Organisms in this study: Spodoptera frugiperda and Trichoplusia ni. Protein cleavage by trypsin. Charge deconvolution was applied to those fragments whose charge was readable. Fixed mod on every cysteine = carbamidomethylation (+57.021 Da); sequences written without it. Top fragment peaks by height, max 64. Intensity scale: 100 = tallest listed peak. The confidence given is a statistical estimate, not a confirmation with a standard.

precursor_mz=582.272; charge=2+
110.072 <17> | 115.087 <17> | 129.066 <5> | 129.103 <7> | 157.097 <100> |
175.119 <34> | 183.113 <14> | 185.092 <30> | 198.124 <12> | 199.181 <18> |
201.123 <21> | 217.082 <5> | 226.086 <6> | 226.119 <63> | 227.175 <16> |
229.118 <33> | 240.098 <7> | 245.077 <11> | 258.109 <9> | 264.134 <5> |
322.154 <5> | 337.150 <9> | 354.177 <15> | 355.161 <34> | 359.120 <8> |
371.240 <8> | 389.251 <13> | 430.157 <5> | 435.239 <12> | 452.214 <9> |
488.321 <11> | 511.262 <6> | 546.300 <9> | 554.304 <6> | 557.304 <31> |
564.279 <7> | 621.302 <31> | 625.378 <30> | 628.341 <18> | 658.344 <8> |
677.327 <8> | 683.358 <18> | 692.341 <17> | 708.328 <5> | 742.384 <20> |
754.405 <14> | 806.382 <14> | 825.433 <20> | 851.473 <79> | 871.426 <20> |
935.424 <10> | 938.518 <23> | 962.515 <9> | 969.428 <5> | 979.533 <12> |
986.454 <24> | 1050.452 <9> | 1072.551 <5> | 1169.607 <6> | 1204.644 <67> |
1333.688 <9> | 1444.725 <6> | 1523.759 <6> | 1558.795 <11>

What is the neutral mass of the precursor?
The neutral mass is 1162.529 Da, from (m/z − 1.00728) × 2.

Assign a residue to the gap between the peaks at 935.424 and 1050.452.
It works out to 115.028, which fits aspartate (D) (residue mass 115.027).

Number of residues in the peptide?
Its length is 10 residues.

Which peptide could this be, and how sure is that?
- IDENAGELM[+15.9949]R (0.99)

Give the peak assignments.
y1 175.119
b2 229.118
y5-64 557.304
y5 621.302
y9-64 986.454
a2 201.123
y7-64 742.384
y8-64 871.426
y6-64 628.341
y6 692.341
y7 806.382
y3 435.239
y8 935.424
y9 1050.452
y3-64 371.240
y4 564.279
y2 322.154

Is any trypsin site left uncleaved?
None.